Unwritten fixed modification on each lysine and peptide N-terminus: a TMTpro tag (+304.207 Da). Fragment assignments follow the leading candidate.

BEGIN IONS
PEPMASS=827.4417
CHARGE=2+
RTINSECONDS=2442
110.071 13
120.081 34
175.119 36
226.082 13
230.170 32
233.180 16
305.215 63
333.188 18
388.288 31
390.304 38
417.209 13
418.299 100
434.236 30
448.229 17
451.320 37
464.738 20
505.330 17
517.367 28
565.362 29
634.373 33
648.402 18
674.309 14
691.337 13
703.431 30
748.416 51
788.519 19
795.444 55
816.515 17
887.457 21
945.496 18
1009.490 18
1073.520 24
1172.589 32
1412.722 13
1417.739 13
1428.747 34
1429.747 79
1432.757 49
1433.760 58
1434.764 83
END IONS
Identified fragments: 418.299 b1, 305.215 tag ion, 795.444 p-CH4SO²⁺, 390.304 a1, 175.119 y1, 1172.589 y11-CH4SO, 703.431 b4, 434.236 y4, 517.367 b2, 1073.520 y10-CH4SO, 887.457 y8-CH4SO, 788.519 a5, 333.188 y3, 816.515 b5, 674.309 y6-NH3, 691.337 y6, 417.209 y4-NH3
Candidates, best first:
* LVGEIM[Oxidation]QETGTR (99%)
Mods: oxidation on M6; Mass error: -2.4 ppm; Explained intensity: 43%; Backbone bonds with an ion: 8 of 11; Protein: Vigilin (HDLBP, Q00341); Protein's organism: Homo sapiens; Residues whose order the peaks leave open: G3-E4, Q7-E8, G10-T11

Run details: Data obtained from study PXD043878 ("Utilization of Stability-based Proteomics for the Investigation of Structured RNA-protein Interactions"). Organism(s): Homo sapiens. Proteins were subjected to digestion with trypsin. Acquisition details: instrument Orbitrap Exploris 480, fragmentation HCD.